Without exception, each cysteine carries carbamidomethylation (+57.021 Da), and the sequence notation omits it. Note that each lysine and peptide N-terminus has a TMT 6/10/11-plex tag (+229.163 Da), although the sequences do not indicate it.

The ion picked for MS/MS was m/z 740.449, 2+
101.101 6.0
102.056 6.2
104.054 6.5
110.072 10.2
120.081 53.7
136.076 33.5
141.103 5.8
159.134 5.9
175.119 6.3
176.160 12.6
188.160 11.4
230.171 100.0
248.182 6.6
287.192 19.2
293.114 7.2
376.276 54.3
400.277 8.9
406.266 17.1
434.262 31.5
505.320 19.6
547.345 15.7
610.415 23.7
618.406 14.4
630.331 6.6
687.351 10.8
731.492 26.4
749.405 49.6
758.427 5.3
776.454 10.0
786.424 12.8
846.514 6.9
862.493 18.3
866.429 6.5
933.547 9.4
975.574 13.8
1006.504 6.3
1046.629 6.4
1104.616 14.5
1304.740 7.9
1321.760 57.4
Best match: GFLSDLLEK
Confidence: 0.99
Modified residues: only the fixed ones
Calculated monoisotopic mass: 1478.8750 Da
Matched intensity: 64%
Measured neutral mass: 1478.883 Da
Annotated peaks: 102.056 -> Imm-E; 120.081 -> Imm-F; 230.171 -> cleaved tag; 287.192 -> b1; 376.276 -> y1; 406.266 -> a2; 434.262 -> b2; 505.320 -> y2; 547.345 -> b3; 618.406 -> y3; 731.492 -> y4; 749.405 -> b5; 846.514 -> y5; 862.493 -> b6; 933.547 -> y6; 975.574 -> b7; 1046.629 -> y7; 1104.616 -> b8

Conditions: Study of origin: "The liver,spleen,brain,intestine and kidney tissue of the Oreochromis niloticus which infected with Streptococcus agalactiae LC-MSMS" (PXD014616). organism=Oreochromis niloticus niloticus. Sample conditions: fraction: 5. Digestion was done with trypsin. Recorded with HCD fragmentation (instrument: Q Exactive).